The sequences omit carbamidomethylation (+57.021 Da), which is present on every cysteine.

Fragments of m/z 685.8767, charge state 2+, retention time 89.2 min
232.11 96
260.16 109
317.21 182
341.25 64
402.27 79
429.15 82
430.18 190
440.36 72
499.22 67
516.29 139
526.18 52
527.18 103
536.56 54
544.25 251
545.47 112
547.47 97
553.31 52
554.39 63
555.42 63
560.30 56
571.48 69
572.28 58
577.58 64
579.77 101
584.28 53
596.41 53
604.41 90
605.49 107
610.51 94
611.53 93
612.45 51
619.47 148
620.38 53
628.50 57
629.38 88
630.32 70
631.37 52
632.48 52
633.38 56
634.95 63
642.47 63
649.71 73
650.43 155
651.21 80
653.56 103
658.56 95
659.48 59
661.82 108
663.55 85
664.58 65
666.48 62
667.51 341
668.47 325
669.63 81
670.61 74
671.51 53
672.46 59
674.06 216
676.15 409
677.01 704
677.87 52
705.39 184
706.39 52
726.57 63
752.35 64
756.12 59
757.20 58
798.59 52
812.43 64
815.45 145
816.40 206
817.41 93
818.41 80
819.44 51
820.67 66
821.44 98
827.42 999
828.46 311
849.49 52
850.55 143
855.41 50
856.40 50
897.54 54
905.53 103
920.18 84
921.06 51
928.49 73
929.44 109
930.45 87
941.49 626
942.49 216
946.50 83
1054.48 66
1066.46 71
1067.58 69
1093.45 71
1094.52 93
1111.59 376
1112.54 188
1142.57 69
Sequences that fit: {"CVGLNPTLEIVR": "99%"}
Modifications: only the fixed ones
Formula: C59H103N17O18S
Calculated monoisotopic mass: 1369.7388 Da
Mass error: +0.1 ppm
Matched intensity: 40%
Backbone bonds with an ion: 6 of 11
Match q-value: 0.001
Neutral mass: 1369.739 Da
Labelled peaks: 232.11: a2, 260.16: b2, 317.21: b3, 402.27: a4, 430.18: b4, 499.22: y4-NH3, 516.29: y4, 526.18: b5-H2O, 527.18: b5-NH3, 544.25: b5, 629.38: y5, 677.01: p-H2O 2+, 827.42: y7, 828.46: y7 13C, 855.41: b8, 941.49: y8, 942.49: y8 13C, 1111.59: y10, 1112.54: y10 13C

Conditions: The sample was taken from Magallana gigas. Peptides were generated by digestion with trypsin. Ions fragmented via CID. Low-resolution MS/MS; allow 0.5 m/z on fragment masses.